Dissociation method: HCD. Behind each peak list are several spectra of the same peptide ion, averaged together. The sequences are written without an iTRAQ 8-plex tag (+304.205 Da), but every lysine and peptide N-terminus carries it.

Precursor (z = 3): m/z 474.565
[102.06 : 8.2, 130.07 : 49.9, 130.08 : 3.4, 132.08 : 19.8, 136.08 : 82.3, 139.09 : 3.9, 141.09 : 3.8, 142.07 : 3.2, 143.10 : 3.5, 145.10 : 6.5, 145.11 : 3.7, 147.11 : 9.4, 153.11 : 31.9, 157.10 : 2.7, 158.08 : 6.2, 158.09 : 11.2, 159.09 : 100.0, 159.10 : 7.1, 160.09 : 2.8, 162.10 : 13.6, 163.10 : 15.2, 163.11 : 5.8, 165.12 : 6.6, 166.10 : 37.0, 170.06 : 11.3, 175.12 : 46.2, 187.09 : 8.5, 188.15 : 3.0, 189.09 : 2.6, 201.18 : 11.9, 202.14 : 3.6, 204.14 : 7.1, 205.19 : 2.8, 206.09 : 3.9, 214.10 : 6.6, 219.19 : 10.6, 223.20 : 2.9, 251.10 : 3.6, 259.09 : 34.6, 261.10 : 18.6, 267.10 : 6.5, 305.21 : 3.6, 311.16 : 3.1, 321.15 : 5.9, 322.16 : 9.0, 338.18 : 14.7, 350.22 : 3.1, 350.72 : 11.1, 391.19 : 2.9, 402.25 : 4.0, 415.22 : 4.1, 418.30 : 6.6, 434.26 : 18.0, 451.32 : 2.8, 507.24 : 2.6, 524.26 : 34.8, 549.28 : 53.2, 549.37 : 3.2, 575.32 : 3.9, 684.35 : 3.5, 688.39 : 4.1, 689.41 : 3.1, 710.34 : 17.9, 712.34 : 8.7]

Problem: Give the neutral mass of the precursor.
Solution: M = (m/z − 1.00728) × 3 = 1420.673 Da.

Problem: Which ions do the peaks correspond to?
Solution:
175.12,y1+
338.18,y2+
524.26,y3+
710.34,y4+
434.26,b1+
549.28,b2+
712.34,b3+
158.09,y1-NH3+
321.15,y2-NH3+
507.24,y3-NH3+
684.35,a3+
102.06,immonium E
136.08,immonium Y
159.09,immonium W
305.21,cleaved tag

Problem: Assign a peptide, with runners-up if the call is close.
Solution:
1) EDYWWYR, probability 99%

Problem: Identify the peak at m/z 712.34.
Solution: m/z 712.34 is identified as b3+, representing the first 3 residues (EDY), charge 1+.

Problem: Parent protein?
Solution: Asparagine--tRNA ligase (asnS, P0A8M0), residues 415 to 421.

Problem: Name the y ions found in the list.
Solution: y1, y2, y3 and y4.